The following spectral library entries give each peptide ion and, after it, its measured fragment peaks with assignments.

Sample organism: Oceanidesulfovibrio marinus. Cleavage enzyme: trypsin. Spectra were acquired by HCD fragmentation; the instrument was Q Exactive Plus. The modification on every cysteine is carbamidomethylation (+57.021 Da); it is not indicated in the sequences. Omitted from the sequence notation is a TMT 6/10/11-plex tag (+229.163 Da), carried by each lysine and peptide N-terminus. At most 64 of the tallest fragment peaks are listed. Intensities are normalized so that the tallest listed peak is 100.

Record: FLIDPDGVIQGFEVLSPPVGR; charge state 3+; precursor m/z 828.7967
[110.071,4]
[120.081,11] "F immonium"
[136.076,4]
[175.119,4] "y1"
[186.086,4]
[227.174,5]
[230.170,8] "whole tag"
[232.139,4] "y2"
[242.149,5]
[247.128,7]
[263.139,3]
[270.107,4]
[272.160,6]
[272.686,6]
[281.185,11]
[283.164,12]
[294.180,3]
[299.170,3]
[301.663,8]
[309.180,12]
[376.275,7]
[378.202,38]
[379.205,49]
[396.212,14]
[397.216,17]
[409.237,6]
[411.060,3]
[412.044,21]
[414.058,6]
[421.245,4]
[422.248,5]
[446.225,11]
[449.238,67]
[450.242,100]
[462.196,4]
[467.250,38]
[468.252,71]
[494.769,3]
[525.313,33] "y5"
[543.804,5]
[544.365,6]
[545.295,4]
[551.771,3]
[580.333,8]
[581.336,20]
[582.339,28]
[603.406,6] "b3"
[612.347,16] "y6"
[692.886,10]
[718.432,17] "b4"
[725.429,9] "y7"
[729.437,4]
[769.464,4]
[788.400,5]
[811.115,6]
[824.495,6] "y8"
[953.542,6] "y9"
[987.532,13] "b7"
[1086.603,16] "b8"
[1108.488,3]
[1122.559,5]
[1157.622,11] "y11"
[1199.687,8] "b9"
[1285.693,4] "y12"
Estimated confidence: very strong

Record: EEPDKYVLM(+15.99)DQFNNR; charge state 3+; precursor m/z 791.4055
[175.119,7] "y1"
[175.156,2]
[188.159,2]
[197.854,3]
[197.865,3]
[230.170,21] "whole tag"
[248.180,3]
[331.217,3] "a1"
[359.212,10] "b1"
[376.275,12]
[473.255,2]
[488.254,8] "b2"
[489.360,2]
[529.301,3] "b5++"
[546.380,8]
[596.835,3]
[610.831,5] "b6++"
[646.367,6]
[660.366,8] "b7++"
[678.332,13] "y5"
[700.335,10] "b4"
[702.325,15]
[702.907,2]
[714.452,2]
[716.489,3]
[716.907,5] "b8++"
[727.413,2]
[758.433,2]
[759.905,6]
[760.409,6]
[762.490,2]
[764.068,2]
[764.398,3]
[769.736,7]
[770.071,100] "prec-CH4SO+++"
[782.432,10]
[782.928,15]
[783.993,5]
[785.403,2] "prec-H2O+++"
[785.731,4] "prec-NH3+++"
[804.938,7] "y11-CH4SO++"
[815.939,9]
[836.937,5] "y11++"
[847.939,4] "b10++"
[865.389,2]
[876.394,2] "y7-CH4SO"
[879.551,7]
[880.552,8]
[910.979,4] "y13-CH4SO++"
[922.408,2]
[942.978,2] "y13++"
[989.479,2] "y8-CH4SO"
[1035.493,3]
[1068.040,2]
[1075.541,3]
[1076.038,5]
[1093.523,2]
[1107.532,2]
[1108.533,4]
[1206.597,3]
[1223.665,3]
[1422.739,2]
[1423.740,7]
[1424.747,10]
Estimated confidence: very strong